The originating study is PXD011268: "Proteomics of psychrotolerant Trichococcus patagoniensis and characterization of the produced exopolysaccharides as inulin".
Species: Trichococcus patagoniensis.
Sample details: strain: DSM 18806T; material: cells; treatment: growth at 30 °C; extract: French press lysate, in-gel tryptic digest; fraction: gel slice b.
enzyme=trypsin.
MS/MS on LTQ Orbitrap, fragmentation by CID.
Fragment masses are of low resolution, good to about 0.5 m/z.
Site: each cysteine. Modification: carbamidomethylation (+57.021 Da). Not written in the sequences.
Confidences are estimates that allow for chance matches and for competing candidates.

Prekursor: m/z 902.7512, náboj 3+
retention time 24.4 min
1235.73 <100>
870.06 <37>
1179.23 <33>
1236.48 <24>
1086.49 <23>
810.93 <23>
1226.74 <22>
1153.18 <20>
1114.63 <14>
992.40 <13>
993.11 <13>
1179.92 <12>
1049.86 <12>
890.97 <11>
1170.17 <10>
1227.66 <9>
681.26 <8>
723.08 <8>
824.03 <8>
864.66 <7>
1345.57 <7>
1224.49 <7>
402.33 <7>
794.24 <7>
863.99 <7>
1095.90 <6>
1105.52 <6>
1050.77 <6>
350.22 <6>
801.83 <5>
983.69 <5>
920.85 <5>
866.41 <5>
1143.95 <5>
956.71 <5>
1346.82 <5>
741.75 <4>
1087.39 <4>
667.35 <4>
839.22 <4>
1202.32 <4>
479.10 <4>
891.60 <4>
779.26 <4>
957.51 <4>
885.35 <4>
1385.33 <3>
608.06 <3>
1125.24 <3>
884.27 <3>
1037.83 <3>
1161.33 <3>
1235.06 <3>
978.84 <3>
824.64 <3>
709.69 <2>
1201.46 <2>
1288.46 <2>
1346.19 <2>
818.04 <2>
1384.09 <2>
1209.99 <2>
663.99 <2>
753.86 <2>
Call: VHLEEDAGKNMHGSDGYSYVDLNR
P(correct): 99%
Share of listed intensity explained: 65%
Cleavages seen: 15 of 23
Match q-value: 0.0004
Neutral mass: 2705.232 Da
Ions assigned:
1235.73  y22++
870.06  y23+++
1179.23  y21++
1086.49  y9+
810.93  b15++
1226.74  y22-H2O++
1153.18  b21++
1114.63  y20++
992.40  y18++
1049.86  y19++
1170.17  y21-H2O++
681.26  b12++
1345.57  y12+
1224.49  b11+
402.33  y3+
794.24  b7+
350.22  b3+
920.85  b17++
866.41  y7+
741.75  y13++
1087.39  y9+ isotope
479.10  b4+
779.26  y6+
1201.46  y10+
1288.46  y11+